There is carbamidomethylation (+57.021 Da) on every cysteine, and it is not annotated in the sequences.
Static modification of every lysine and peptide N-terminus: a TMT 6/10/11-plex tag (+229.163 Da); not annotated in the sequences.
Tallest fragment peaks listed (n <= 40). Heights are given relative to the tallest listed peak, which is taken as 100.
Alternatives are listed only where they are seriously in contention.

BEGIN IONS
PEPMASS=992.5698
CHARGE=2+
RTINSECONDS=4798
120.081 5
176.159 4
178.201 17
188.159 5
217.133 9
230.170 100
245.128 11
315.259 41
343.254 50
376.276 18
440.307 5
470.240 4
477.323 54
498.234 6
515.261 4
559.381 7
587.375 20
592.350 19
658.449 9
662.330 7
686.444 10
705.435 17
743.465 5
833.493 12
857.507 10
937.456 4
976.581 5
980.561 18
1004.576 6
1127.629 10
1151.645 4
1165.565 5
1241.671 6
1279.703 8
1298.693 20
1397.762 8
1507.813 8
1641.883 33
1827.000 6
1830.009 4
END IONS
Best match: LPFVGNFFQIDTK
How sure: 99%
Monoisotopic mass: 1983.1235 Da
Explained intensity: 91%
Protein match: Cytochrome P450 2J5 (Cyp2j5, O54749)
Species: Mus musculus
Measured neutral mass: 1983.125 Da
Residues whose order the peaks leave open: none
Annotation: 230.170 cleaved tag | 477.323 y2 | 343.254 b1 | 315.259 a1 | 1641.883 y12 | 1298.693 y9 | 587.375 b3 | 592.350 y3 | 980.561 y6 | 376.276 y1 | 705.435 y4 | 833.493 y5 | 245.128 internal PF | 1127.629 y7 | 686.444 b4 | 857.507 b6 | 217.133 internal PF-CO | 658.449 a4 | 1397.762 y10 | 1507.813 b11 | 1279.703 b9 | 559.381 a3 | 662.330 internal PFVGNF | 1241.671 y8 | 1004.576 b7 | 120.081 F immonium | 743.465 b5 | 976.581 a7 | 440.307 b2 | 515.261 internal PFVGN | 1151.645 b8

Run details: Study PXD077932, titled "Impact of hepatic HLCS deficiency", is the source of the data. This one is from Mus musculus. Experimental condition: run type: fraction series; material: liver; genotype: Hlcs floxed; time: 24 h fasted; tmt mix: eGFP-injected control and iCre-injected Hlcs liver knockout; fraction: 24. Peptides were generated by digestion with trypsin. Fragmentation: HCD; instrument: Orbitrap Fusion Lumos.